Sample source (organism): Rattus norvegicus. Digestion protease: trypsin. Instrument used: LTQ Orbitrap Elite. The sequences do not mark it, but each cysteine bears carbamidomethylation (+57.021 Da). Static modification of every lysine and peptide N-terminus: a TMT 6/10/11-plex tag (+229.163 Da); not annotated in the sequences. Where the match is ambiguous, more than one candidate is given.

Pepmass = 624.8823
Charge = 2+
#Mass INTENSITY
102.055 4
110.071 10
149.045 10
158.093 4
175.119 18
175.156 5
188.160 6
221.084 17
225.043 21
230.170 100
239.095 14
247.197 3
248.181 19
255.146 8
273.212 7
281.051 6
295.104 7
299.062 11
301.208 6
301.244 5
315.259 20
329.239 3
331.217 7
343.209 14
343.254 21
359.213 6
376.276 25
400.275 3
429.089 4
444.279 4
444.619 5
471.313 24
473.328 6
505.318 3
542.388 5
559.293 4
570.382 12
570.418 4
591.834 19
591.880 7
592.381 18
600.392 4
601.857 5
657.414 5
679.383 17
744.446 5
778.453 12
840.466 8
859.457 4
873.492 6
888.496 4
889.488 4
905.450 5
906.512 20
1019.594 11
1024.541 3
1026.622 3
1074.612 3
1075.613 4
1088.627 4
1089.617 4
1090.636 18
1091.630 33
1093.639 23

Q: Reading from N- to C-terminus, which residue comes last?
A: Lysine, symbol K.

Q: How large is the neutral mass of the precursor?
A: By the relation M = (m/z − 1.00728) × 2, M is 1247.750 Da.

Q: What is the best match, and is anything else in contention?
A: IQVSSEK
P(correct): 99%

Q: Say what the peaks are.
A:
imm E: 102.055
intact tag: 230.170
a1: 315.259
b1: 343.254
y1: 376.276
b2: 471.313
y2: 505.318
a3: 542.388
b3: 570.382
b4: 657.414
y4: 679.383
b5: 744.446
y5: 778.453
b6: 873.492
y6-18: 888.496
y6-17: 889.488
y6: 906.512

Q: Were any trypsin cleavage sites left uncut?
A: No missed cleavages.

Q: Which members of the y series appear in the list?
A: y1, y2, y4, y5 and y6.

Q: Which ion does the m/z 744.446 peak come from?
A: The ion b5 gives the peak at m/z 744.446; it corresponds to the first 5 residues (IQVSS), charge 1+.

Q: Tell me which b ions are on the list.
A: b1, b2, b3, b4, b5 and b6.